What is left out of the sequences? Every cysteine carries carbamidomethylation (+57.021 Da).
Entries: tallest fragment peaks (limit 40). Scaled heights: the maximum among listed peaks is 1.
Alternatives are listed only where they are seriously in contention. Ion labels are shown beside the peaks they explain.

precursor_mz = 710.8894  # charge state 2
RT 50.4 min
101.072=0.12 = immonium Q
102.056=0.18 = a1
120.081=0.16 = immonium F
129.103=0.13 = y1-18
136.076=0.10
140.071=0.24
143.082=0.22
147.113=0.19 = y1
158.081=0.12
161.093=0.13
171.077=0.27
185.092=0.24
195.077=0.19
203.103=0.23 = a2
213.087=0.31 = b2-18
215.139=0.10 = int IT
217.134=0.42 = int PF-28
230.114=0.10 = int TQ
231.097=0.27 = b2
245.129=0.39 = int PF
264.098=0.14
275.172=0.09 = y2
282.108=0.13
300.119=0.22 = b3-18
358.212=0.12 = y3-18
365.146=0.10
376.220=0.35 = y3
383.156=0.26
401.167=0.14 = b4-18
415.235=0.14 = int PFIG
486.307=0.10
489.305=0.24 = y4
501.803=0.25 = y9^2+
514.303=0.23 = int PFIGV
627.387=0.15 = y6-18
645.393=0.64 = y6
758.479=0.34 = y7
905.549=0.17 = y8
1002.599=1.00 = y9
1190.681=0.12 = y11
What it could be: {"ETSTPFIGVITQK": "99%"}
Modifications: none | Chemical formula: C64H105N15O21 | Calculated monoisotopic mass: 1419.7609 Da | Backbone bonds with an ion: 9 of 12 | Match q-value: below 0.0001 | Residues the ladder does not order: E1-T2, S3-T4, G8-V9

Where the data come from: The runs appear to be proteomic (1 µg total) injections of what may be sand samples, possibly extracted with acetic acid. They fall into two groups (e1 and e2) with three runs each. Digestion enzyme: trypsin. The experiment used HCD for fragmentation.